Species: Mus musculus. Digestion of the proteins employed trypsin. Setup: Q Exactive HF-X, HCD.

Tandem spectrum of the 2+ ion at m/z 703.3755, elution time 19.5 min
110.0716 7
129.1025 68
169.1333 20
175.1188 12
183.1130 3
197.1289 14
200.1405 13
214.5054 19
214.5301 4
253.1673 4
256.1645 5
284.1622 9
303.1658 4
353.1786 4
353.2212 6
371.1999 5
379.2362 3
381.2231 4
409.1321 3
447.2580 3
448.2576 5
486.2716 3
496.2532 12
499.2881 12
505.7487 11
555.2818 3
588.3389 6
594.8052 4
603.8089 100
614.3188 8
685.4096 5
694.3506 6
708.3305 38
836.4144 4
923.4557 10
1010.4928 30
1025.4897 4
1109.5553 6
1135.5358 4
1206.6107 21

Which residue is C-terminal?
Arginine, i.e. R.

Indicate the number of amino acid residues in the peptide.
Number of residues: 13.

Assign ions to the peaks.
175.1188 y1, 496.2532 y4, 708.3305 y6, 923.4557 y8, 1010.4928 y9, 505.7487 y9(2+), 1109.5553 y10, 555.2818 y10(2+), 1206.6107 y11, 603.8089 y11(2+), 200.1405 b2, 594.8052 y11-H2O(2+), 183.1130 b2-NH3, 379.2362 b4-NH3, 169.1333 PV-CO internal, 197.1289 PV internal, 284.1622 PVS internal, 303.1658 SSK internal, 499.2881 PVSSK internal

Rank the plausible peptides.
  AKPVSSKPDSAYR (0.99)

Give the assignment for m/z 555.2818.
The annotation at m/z 555.2818 is y10(2+), which stands for the last 10 residues (VSSKPDSAYR), charge 2+.

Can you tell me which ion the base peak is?
The annotation at m/z 603.8089 is y11(2+), which stands for the last 11 residues (PVSSKPDSAYR), charge 2+.